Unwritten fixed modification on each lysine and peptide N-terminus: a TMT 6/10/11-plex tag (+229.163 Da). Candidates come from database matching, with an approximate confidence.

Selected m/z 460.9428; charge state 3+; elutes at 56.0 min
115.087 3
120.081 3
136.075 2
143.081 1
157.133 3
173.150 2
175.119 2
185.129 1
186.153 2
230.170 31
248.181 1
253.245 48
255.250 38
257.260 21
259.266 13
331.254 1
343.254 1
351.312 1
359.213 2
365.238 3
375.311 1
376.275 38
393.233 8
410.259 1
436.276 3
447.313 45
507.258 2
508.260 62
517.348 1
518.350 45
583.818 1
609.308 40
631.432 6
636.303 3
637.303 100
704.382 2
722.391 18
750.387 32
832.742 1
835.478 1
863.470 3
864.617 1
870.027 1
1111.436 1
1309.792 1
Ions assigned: 115.087 (internal AA-28), 136.075 (Y immonium), 143.081 (internal AA), 157.133 (internal LA-28), 185.129 (internal LA), 230.170 (cleaved tag), 365.238 (a1), 376.275 (y1), 393.233 (b1), 447.313 (y2), 508.260 (b2), 518.350 (y3), 609.308 (a3), 631.432 (y4), 637.303 (b3), 722.391 (a4), 750.387 (b4), 835.478 (a5), 863.470 (b5)
What it could be: {"YDELLAAK": "99%"}
Elemental formula: C58[13C]8H107N11[15N]2O18
Monoisotopic mass: 1379.8066 Da
Error: -0.0 ppm
Matched intensity: 74%
Bonds covered: 7 of 7
Stretches of unproven order: none

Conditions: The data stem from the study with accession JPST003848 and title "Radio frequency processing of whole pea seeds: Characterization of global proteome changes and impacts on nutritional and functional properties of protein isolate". Source species: Lathyrus oleraceus subsp. oleraceus. Sample conditions: material: seed protein isolate. Protease used: trypsin. Instrument for these spectra: Q Exactive.